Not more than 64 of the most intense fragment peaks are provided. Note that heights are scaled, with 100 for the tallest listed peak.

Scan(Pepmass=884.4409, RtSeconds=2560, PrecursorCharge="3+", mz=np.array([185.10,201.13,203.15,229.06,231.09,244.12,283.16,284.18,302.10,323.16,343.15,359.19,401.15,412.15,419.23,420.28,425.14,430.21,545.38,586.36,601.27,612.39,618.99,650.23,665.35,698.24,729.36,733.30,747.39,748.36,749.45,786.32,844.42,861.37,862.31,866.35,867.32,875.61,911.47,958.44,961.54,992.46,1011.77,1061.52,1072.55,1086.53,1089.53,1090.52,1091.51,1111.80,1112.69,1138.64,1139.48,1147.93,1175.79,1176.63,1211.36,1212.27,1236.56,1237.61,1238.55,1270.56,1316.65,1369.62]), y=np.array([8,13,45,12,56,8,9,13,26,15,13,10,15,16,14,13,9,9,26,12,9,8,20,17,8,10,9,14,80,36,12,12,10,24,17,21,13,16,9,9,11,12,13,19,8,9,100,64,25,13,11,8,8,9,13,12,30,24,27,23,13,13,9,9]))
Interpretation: TEAGATVTVKDDQVFPMNPPKYDK
Match probability: 0.99
Competing matches: none
Mods: none
Elemental formula: C117H183N29O39S
Precursor mass error: +2.3 ppm
Matched intensity: 64%
Bond coverage: 16 of 23
Observed mass: 2650.301 Da
Order taken from the database: T1-E2, T8-V9, D11-Q13, P20-K21, Y22-K24
Fragment ions: a2 at 203.15; b2 at 231.09; y2-H2O at 244.12; b3-H2O at 284.18; b3 at 302.10; b4 at 359.19; b5-H2O at 412.15; y3 at 425.14; b5 at 430.21; y9^2 at 545.38; y10^2 at 618.99; y5 at 650.23; y6-H2O at 729.36; y6 at 747.39; y6+i at 748.36; y7-NH3 at 844.42; y7 at 861.37; y15^2 at 911.47; b10 at 958.44; y8 at 992.46; y17^2 at 1011.77; y18^2 at 1061.52; y9 at 1089.53; y9+i at 1090.52; y19^2 at 1111.80; y21^2 at 1175.79; y22^2 at 1211.36; y10 at 1236.56; y10+i at 1237.61; b13 at 1316.65

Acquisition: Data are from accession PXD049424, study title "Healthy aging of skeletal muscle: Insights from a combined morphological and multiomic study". The sample material stems from Homo sapiens. Cryosections lysed in SDS buffer with sonication, reduced (TCEP), alkylated (IAA), S-Trap trypsin digestion; nano-LC C18 120 min gradient, DIA acquisition on Orbitrap with iRT standards; MaxQuant library-based LFQ. Sample conditions: material: skeletal muscle biopsy; clinical group: healthy (no neuromuscular disorder); extract: whole tissue protein lysate, tryptic digest. The proteins had been digested by trypsin. The mass spectrometer used was Orbitrap Fusion Lumos, with HCD as the fragmentation method. Fragment tolerance: 0.5 m/z.